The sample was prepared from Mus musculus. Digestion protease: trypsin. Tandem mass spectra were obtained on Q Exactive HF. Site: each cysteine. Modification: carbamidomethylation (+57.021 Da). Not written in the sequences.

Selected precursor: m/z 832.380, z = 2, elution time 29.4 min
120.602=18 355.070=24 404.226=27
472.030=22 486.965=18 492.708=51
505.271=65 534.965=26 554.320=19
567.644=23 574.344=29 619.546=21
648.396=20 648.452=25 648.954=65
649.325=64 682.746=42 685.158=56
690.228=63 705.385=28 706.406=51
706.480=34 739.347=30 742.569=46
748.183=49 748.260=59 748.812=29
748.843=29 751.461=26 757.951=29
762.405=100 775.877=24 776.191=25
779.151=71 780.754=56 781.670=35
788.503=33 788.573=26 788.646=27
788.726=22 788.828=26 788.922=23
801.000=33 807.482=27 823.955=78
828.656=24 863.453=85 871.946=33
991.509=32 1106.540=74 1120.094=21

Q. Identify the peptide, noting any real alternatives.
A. EEGNQDQTGSLTQTR (0.99)

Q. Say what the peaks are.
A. y3 at 404.226 | y4 at 505.271 | y6 at 705.385 | y7 at 762.405 | y8 at 863.453 | y9 at 991.509 | y10 at 1106.540

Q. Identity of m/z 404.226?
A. The peak at m/z 404.226 belongs to y3, i.e. the last 3 residues (QTR), charge 1+.

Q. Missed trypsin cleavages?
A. The peptide contains none.